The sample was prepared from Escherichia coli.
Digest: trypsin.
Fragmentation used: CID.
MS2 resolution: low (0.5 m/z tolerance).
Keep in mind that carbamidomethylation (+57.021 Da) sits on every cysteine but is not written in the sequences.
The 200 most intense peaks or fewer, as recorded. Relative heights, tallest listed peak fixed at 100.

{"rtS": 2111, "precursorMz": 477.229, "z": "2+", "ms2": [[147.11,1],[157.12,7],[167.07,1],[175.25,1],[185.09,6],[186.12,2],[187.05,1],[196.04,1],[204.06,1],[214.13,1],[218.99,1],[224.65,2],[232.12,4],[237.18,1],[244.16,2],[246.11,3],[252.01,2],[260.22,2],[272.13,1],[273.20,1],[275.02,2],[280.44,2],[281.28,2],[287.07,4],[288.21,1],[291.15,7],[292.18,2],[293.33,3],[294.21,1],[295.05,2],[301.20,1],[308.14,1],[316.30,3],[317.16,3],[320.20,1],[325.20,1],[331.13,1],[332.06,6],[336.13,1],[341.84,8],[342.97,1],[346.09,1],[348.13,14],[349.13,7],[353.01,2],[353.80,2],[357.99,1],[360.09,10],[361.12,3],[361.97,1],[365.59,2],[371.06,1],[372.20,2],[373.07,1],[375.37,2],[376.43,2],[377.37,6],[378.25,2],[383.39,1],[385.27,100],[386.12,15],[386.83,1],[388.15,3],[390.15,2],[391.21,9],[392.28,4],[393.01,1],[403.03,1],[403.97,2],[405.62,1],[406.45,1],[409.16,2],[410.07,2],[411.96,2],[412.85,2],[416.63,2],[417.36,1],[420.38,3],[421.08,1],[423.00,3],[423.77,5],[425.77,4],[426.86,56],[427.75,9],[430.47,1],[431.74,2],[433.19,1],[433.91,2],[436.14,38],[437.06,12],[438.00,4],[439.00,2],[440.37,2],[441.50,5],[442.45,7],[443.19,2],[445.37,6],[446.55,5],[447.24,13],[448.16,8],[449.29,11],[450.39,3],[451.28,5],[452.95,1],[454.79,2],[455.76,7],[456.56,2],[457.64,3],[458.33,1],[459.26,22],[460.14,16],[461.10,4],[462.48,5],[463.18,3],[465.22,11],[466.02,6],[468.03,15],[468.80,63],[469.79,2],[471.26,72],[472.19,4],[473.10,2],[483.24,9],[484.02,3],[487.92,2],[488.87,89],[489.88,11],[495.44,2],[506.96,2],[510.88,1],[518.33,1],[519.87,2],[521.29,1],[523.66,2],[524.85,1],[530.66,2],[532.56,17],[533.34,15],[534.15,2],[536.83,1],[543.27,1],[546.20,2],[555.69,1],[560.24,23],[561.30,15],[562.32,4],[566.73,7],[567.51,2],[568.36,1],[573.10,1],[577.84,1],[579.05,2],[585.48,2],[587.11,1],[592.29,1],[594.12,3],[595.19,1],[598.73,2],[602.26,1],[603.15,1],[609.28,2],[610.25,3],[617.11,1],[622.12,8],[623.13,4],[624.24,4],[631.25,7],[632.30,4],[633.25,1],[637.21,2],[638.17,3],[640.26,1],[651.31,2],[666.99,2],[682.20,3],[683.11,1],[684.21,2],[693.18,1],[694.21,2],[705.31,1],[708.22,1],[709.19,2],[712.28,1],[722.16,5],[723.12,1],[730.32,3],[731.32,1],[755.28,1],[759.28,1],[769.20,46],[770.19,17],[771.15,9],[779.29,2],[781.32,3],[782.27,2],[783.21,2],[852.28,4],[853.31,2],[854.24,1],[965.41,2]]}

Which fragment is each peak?
y2 232.12; y3 360.09; y5 622.12; y6 769.20; y6++ 385.27; b2 185.09; b3 332.06; b5 594.12; prec-H2O++ 468.03; y3 iso1 361.12; b5 iso1 595.19; y5 iso1 623.13; y6 iso1 770.19

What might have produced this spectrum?
AIFM[Oxidation]DQGR
Posterior probability: 90%

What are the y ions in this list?
y2, y3, y5 and y6.

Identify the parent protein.
L-cystine transport system ATP-binding protein TcyN (tcyN, P37774), residues 214 to 221.

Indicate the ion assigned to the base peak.
The ion y6++ gives the peak at m/z 385.27; it corresponds to the last 6 residues (FMDQGR), charge 2+.